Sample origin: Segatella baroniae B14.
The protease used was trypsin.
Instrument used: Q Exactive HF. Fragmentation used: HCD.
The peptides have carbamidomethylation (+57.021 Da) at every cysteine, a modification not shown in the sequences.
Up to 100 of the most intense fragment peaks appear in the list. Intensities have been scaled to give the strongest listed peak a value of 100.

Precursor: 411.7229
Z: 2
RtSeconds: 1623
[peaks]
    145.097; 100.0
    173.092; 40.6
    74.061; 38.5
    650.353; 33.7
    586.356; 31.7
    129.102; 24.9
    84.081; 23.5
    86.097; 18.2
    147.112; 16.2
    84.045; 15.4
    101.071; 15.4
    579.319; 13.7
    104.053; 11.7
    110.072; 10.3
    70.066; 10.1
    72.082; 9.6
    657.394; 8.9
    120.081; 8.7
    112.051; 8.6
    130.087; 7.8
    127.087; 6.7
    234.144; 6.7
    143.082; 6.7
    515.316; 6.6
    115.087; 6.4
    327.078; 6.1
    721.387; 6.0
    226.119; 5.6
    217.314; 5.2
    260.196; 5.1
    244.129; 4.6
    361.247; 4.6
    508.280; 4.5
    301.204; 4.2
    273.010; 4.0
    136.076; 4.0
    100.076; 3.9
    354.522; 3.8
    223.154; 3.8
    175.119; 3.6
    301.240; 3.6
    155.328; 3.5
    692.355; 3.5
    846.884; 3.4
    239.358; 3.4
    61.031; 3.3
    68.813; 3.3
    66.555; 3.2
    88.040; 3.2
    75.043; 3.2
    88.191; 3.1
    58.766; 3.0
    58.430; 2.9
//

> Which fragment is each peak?
145.10: a_2
173.09: b_2
74.06: a_1
650.35: y_6
586.36: y_6-CH4SO
129.10: y_1-H2O
84.08: K-NH3 immonium
86.10: L/I immonium
147.11: y_1
579.32: y_5
104.05: M immonium
657.39: y_7-CH4SO
130.09: y_1-NH3
143.08: int(AA)
515.32: y_5-CH4SO
115.09: int(AA-CO)
721.39: y_7
226.12: b_3-H2O
260.20: y_2
244.13: b_3
361.25: y_3
508.28: y_4

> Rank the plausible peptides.
TAAAM[+15.9949]TLK, 99%

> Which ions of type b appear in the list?
b2 and b3.

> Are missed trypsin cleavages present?
Count: 0.

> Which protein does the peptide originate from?
Putative lipoprotein (PBR_1238, D8DYY9), residues 220 to 227.

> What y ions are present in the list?
y1, y2, y3, y4, y5, y6 and y7.